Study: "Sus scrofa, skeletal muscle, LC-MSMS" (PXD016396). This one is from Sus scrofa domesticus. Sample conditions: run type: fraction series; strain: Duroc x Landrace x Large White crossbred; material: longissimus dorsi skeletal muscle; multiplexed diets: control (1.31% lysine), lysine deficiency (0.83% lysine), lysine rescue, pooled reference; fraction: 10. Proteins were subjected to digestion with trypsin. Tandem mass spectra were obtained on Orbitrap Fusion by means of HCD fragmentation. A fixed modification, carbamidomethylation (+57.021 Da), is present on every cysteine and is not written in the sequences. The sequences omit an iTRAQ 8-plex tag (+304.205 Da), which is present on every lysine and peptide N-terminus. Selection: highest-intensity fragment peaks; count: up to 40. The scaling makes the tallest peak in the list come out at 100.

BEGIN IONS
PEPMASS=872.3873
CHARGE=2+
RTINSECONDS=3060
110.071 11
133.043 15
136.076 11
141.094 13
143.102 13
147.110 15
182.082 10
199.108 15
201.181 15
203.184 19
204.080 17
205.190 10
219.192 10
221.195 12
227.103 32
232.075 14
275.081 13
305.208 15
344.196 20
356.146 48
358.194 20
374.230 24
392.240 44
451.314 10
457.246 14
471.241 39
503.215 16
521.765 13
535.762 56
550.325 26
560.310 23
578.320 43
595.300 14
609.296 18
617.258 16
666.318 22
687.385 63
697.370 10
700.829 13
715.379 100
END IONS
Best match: SWHPEEFNCAY (prob. 99%)
Error: -3.7 ppm
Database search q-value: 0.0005
Termini: one end was not made by the enzyme
Order taken from the database: P4-E5, C9-A10
Peak identities: imm H (110.071); imm C(cam) (133.043); imm Y (136.076); y1 (182.082); int PE-CO (199.108); int CA-CO (204.080); int PE (227.103); int CA (232.075); int NC (275.081); int PEE (356.146); b1 (392.240); b5²⁺ (471.241); int PEEF (503.215); b6²⁺ (535.762); a2 (550.325); b2-H2O (560.310); b2 (578.320); b7²⁺ (609.296); int PEEFN (617.258); b8²⁺ (666.318); a3 (687.385); b3-H2O (697.370); b3 (715.379)